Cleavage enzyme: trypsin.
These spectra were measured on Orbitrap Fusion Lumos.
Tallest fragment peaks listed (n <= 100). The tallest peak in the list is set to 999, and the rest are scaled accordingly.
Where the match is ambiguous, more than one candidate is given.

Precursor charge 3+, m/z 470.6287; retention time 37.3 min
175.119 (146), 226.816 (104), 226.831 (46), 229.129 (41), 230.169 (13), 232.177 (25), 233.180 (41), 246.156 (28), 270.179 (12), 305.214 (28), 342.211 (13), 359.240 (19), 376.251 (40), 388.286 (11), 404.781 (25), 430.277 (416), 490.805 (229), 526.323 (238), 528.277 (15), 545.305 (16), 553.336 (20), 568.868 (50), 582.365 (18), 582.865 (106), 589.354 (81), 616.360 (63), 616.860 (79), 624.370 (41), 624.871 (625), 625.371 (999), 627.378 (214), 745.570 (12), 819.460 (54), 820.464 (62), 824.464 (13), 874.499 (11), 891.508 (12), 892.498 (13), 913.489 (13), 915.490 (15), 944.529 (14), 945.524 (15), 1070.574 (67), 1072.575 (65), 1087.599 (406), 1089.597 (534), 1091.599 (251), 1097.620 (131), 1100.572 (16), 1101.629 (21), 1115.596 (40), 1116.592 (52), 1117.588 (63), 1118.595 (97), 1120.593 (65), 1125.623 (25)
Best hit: (tmtpro)-AK(tmtpro)GDALAR (confidence 0.99)
PTMs: a TMTpro tag on the N-terminus and a TMTpro tag on K2
Chemical formula: C49[13C]14H110N14[15N]4O17
Calculated monoisotopic mass: 1408.8647 Da
Explained intensity: 23%
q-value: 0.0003
Precursor neutral mass: 1408.864 Da
Residues the ladder does not order: none
Marked peaks:
y1: 175.12
y2-NH3: 229.13
y2: 246.16
whole tag: 305.21
y3-NH3: 342.21
y3: 359.24
b1: 376.25
b2++: 404.78
y4: 430.28
b4++: 490.81
b5++: 526.32
y5-NH3: 528.28
y5: 545.31
b6++: 582.87